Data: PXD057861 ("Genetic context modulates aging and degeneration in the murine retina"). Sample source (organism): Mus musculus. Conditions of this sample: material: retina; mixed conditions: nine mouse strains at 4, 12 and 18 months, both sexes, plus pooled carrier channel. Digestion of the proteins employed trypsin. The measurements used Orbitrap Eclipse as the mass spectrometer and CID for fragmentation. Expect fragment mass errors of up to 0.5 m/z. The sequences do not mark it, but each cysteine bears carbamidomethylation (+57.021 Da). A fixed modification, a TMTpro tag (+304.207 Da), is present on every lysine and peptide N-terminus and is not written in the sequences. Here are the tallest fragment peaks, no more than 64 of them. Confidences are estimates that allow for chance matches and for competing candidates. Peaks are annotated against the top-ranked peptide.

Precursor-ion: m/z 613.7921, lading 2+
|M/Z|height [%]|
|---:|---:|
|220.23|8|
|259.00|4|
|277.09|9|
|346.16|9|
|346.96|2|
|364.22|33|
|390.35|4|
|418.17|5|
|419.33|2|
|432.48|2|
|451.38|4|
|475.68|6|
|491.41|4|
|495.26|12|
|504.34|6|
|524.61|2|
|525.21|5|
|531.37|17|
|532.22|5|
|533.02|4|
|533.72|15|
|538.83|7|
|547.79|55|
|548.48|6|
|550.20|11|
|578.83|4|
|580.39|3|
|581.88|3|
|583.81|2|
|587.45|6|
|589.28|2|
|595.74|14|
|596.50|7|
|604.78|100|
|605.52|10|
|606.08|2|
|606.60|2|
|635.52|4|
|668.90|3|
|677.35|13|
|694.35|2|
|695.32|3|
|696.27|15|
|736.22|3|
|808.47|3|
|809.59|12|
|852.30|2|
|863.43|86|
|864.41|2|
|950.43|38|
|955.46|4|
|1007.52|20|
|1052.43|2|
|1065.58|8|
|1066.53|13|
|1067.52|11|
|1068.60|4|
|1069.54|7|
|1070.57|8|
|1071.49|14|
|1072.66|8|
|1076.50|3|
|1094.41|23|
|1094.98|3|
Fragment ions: 220.23 -> y2, 259.00 -> y3-H2O, 277.09 -> y3, 346.16 -> y4-H2O, 364.22 -> y4, 491.41 -> b1, 550.20 -> y5, 604.78 -> parent-H2O(2+), 677.35 -> b3, 736.22 -> y7, 863.43 -> b4, 864.41 -> b4 13C, 950.43 -> b5, 1007.52 -> b6, 1066.53 -> a7, 1076.50 -> b7-H2O, 1094.41 -> b7
Assignment: WDAWSGSN - 0.99
Modified residues: only the fixed ones | Formula: C49[13C]7H76N12[15N]2O17 | Cleavages seen: 6 of 7 | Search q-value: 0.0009 | Order not shown by the fragments: D2-A3